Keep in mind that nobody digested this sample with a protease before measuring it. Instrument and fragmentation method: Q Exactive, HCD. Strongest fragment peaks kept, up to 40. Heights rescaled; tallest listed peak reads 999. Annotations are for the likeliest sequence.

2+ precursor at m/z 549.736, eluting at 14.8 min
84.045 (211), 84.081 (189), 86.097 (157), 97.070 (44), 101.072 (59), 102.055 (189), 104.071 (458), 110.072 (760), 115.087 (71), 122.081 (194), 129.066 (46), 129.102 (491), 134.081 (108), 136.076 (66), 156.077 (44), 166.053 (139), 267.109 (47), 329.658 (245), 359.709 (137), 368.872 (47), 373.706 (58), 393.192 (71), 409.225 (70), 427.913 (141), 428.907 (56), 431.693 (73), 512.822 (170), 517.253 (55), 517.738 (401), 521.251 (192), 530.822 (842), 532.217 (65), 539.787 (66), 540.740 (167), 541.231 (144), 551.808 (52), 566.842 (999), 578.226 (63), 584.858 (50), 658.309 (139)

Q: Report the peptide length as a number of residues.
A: Number of residues: 9.

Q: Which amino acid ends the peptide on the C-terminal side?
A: Methionine, symbol M.

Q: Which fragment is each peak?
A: y(1) +M(ox) (166.053); y(3) +RA (393.192); y(4) +Q (521.251); y(5) +H (658.309); y(5) 2+ (329.658); b(5) (578.226); b(7) 2+ +QR (431.693); a(1) (84.045); precursor-CH4SO 2+ (517.738); Q immonium (101.072); E immonium (102.055); H immonium (110.072)

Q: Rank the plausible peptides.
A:
1. (pyro)-QEAEHQRAM(ox) - almost certain

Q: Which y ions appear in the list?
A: y1, y3, y4 and y5.